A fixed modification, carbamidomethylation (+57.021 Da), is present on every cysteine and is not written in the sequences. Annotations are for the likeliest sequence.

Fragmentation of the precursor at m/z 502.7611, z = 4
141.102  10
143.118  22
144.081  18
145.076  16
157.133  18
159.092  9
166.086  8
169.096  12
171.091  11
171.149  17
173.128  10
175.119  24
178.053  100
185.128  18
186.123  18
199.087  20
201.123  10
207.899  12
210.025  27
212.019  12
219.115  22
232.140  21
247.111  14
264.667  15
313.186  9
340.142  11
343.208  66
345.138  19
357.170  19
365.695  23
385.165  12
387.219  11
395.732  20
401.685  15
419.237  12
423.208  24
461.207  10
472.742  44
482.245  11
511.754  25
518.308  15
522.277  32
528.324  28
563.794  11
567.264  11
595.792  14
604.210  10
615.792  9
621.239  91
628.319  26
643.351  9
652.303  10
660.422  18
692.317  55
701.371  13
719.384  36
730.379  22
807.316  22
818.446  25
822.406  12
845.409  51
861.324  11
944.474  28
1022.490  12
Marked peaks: {"y1 +R": 175.119, "y3 +PA": 343.208, "y5 +GK": 528.324, "y5 2+": 264.667, "y6 +D": 643.351, "y7 +S": 730.379, "y7 2+": 365.695, "y8 +D": 845.409, "y8 2+": 423.208, "y9 +V": 944.474, "y9 2+": 472.742, "y10 2+ +V": 522.277, "y11 2+ +M(+15.99)": 595.792, "b2 +AP": 169.096, "b4 +IH": 419.237, "b5 +V": 518.308, "b7 +SN": 719.384, "b8 +V": 818.446, "y11-CH4SO 2+": 563.794, "b7-H2O": 701.371, "a2": 141.102, "internal M(+15.99)VVD": 461.207}
ID: APIHVSNVM(+15.99)VVDSDGKPAR, probability 99%
Molecular formula: C85H142N26O28S; Precursor mass error: -2.7 ppm; Cleavages seen: 13 of 18; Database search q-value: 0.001; Neutral mass: 2007.015 Da

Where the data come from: The sample was sourced from Amycolatopsis mediterranei S699. Experimental condition: material: cells. The protein sample was treated with trypsin for digestion. Source instrument: Q Exactive.